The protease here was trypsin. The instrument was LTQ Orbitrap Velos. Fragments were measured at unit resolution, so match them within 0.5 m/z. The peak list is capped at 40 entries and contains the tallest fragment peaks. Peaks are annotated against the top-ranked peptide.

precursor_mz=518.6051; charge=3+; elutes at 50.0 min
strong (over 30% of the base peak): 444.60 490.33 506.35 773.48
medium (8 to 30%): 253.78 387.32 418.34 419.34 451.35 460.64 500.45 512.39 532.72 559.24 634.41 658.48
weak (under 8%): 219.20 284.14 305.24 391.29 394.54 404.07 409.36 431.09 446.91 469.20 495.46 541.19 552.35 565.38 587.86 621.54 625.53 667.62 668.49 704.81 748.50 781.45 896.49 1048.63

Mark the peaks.
* 506.35 = y(4)
* 490.33 = b(3)
* 773.48 = b(6)
* 460.64 = b(7)²⁺
* 419.34 = b(2)
* 532.72 = y(9)²⁺
* 387.32 = b(6)²⁺
* 253.78 = y(4)²⁺
* 559.24 = y(10)-H2O²⁺
* 634.41 = y(5)
* 658.48 = b(5)
* 896.49 = y(7)
* 1048.63 = b(8)
* 781.45 = y(6)
* 409.36 = y(3)
* 305.24 = y(2)-NH3
* 587.86 = y(11)-H2O²⁺

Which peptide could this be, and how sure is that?
[+304.2054]-GGAPADFQPSFR (secure, 99%)

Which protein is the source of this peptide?
40S ribosomal protein S10-1 (RPS10-1_1, A0A438IZ06), residues 183 to 194; number of other genes with the same peptide: 2.

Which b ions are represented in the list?
b2, b3, b5, b6, b7 and b8.